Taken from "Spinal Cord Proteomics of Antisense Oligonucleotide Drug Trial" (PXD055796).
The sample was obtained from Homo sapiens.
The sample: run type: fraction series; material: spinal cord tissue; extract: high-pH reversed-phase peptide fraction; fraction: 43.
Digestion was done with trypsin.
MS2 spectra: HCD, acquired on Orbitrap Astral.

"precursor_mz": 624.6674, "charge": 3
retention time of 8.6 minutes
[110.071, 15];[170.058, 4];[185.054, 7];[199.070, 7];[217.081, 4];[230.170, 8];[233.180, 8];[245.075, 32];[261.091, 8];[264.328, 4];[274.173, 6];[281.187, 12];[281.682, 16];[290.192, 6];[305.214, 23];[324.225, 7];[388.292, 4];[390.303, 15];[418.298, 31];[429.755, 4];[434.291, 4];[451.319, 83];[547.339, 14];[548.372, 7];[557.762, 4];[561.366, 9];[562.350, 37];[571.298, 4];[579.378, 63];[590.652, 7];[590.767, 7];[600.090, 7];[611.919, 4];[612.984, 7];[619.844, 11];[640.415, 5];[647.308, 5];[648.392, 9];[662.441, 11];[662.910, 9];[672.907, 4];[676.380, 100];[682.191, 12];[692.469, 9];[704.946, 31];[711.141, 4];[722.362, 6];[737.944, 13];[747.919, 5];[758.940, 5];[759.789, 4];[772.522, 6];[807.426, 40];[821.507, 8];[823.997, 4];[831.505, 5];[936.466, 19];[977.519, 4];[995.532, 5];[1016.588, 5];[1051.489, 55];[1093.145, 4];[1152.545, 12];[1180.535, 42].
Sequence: (+304.21)-IEEMEDELQK(+304.21)
Match confidence: 99%
Alternative assignments: nothing close
Error: -2.1 ppm; Explained intensity: 69%; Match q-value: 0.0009; Protein: Transport and Golgi organization protein 1 homolog (MIA3, Q5JRA6); Protein positions: 1573-1582; Observed mass: 1870.980 Da; Order taken from the database: none
What each peak is: 676.380 = b3; 451.319 = y1; 579.378 = y2; 1051.489 = b6; 1180.535 = b7; 807.426 = b4; 562.350 = y2-NH3; 245.075 = ED internal; 418.298 = b1; 305.214 = whole tag; 936.466 = b5; 281.682 = y2-NH3²⁺; 390.303 = a1; 547.339 = b2; 1152.545 = a7; 648.392 = a3; 561.366 = y2-H2O; 692.469 = y3; 261.091 = EM internal; 821.507 = y4; 290.192 = y2²⁺; 217.081 = ED-CO internal; 434.291 = y1-NH3